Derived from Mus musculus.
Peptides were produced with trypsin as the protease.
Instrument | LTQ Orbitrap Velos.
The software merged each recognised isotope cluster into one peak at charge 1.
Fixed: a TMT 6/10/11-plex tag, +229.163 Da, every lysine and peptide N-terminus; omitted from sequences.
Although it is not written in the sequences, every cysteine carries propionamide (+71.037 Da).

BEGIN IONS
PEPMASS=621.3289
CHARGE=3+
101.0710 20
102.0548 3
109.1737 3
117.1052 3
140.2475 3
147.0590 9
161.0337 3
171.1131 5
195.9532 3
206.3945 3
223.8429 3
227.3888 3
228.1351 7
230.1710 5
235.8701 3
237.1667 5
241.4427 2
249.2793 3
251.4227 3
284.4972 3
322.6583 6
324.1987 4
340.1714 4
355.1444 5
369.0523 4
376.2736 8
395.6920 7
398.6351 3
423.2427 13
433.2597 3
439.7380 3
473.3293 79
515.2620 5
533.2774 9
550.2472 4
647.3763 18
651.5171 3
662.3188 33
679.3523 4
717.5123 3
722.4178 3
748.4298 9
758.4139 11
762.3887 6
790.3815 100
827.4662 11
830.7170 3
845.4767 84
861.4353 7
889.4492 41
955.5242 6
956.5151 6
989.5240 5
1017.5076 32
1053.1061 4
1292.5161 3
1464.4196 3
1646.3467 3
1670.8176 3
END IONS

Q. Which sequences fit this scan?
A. ESSEQVQPTCPK
Conf.: 99%

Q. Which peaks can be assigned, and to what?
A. 101.0710: imm Q, 102.0548: imm E, 228.1351: internal-QV, 230.1710: intact tag, 237.1667: y2++, 376.2736: y1, 423.2427: y5++, 473.3293: y2, 515.2620: b3-H2O, 533.2774: b3, 647.3763: y3, 662.3188: b4, 748.4298: y4, 762.3887: a5, 790.3815: b5, 827.4662: y5-H2O, 845.4767: y5, 889.4492: b6, 955.5242: y6-H2O, 956.5151: y6-NH3, 1017.5076: b7

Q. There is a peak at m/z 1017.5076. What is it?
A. m/z 1017.5076 is due to b7, that is, the first 7 residues (ESSEQVQ), charge 1+.

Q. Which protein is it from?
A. Tetraspanin-2 (Tspan2, Q922J6), residues 155 to 166.

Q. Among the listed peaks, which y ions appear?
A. y1, y2, y3, y4 and y5.

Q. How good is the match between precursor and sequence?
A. m/z (calc) = 621.3292; error = -0.4 ppm.